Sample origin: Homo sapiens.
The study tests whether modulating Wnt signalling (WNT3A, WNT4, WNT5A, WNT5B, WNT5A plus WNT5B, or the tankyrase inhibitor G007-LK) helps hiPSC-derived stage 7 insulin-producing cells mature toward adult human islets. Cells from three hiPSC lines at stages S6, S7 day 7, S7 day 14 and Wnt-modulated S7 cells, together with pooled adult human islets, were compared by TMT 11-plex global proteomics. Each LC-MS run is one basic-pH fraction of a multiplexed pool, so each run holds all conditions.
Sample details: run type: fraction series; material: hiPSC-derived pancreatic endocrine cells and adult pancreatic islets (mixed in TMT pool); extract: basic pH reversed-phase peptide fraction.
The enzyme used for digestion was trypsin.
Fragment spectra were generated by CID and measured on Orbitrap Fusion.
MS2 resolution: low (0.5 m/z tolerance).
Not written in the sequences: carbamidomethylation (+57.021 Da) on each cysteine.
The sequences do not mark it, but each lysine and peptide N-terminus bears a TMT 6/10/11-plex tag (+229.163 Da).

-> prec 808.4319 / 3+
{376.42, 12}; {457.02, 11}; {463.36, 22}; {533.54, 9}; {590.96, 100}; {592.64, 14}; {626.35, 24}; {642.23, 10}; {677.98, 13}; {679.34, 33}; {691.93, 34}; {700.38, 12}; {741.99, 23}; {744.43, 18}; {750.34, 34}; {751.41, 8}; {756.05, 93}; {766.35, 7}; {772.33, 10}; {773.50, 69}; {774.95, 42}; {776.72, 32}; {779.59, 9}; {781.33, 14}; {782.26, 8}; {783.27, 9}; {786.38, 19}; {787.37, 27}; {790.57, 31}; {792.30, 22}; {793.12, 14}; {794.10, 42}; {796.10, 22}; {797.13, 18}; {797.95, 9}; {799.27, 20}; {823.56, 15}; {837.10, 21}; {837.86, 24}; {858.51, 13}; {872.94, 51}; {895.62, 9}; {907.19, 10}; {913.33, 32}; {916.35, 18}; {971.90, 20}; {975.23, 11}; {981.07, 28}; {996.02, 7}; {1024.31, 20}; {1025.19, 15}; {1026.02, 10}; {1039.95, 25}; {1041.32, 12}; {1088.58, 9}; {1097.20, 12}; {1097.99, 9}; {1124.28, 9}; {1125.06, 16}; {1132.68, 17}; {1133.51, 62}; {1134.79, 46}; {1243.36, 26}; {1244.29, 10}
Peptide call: DSLYKDAMQYASESK (confidence 0.99)
Mods: only the fixed ones; Elemental formula: C98[13C]12H174N21[15N]3O34S; Monoisotopic mass: 2422.2659 Da; Precursor mass error: +3.3 ppm; Backbone bonds with an ion: 11 of 14; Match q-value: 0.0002; Source protein: Clathrin heavy chain 1 (CLTC, Q00610); Species: Homo sapiens; Order taken from the database: S2-Y4, S14-K15
Ions assigned:
463.36,y2 +SK
679.34,y4 +SE
750.34,y5 +A
913.33,y6 +Y
1041.32,y7 +Q
1243.36,y9 +AM
858.51,y11++ +KD
1039.95,y14++ +SLY
533.54,b5++
590.96,b6++ +D
626.35,b7++ +A
691.93,b8++ +M
756.05,b9++ +Q
837.86,b10++ +Y
872.94,b11++ +A
916.35,b12++ +S
981.07,b13++ +E
751.41,y5 13C
1244.29,y9 13C